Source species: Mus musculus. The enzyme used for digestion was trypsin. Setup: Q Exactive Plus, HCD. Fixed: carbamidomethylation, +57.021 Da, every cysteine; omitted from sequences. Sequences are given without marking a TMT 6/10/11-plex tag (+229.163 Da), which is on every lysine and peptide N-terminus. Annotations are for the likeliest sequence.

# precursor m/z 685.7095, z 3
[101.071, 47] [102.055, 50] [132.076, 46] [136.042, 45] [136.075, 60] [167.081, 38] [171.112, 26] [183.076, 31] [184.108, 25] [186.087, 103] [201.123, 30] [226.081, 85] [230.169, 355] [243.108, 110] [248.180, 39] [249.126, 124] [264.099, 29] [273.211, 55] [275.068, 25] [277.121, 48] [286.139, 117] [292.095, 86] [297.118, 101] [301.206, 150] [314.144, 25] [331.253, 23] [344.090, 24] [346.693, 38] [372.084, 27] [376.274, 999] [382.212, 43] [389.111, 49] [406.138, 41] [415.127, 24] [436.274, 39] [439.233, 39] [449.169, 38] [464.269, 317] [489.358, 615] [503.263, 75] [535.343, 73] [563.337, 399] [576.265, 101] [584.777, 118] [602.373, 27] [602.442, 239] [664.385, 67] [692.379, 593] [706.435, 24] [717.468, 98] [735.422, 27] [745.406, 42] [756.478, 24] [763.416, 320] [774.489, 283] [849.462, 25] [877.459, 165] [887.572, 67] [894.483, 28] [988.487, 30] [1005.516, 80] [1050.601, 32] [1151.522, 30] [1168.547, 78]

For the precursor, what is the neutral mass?
From (m/z − 1.00728) × 3 we get 2054.107 Da.

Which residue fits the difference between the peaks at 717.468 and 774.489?
The separation is 57.021, consistent with glycine (G) at residue mass 57.021.

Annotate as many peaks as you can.
Imm-Q = 101.071, Imm-E = 102.055, Imm-Y = 136.075, internal-LG = 171.112, internal-AN = 186.087, whole tag = 230.169, internal-NQ = 243.108, internal-M(diox)L-28 = 249.126, internal-QM(diox)-28 = 264.099, a1 = 273.211, internal-M(diox)L = 277.121, internal-LGD = 286.139, internal-QM(diox) = 292.095, b1 = 301.206, internal-ANQ = 314.144, y1 = 376.274, internal-NQM(diox) = 406.138, a2 = 436.274, internal-M(diox)LGD = 449.169, b2 = 464.269, y2 = 489.358, a3 = 535.343, b3 = 563.337, y3 = 602.442, a4 = 664.385, b4 = 692.379, y4 = 717.468, a5 = 735.422, b5-18 = 745.406, y5-18 = 756.478, b5 = 763.416, y5 = 774.489, a6 = 849.462, b6 = 877.459, y6 = 887.572, b7-17 = 988.487, b7 = 1005.516, y7 = 1050.601, b8-17 = 1151.522, b8 = 1168.547

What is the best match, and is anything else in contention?
AYVEANQM(diox)LGDLIK (0.90)

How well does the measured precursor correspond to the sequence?
Theoretical m/z = 685.7114, thus error = -2.8 ppm.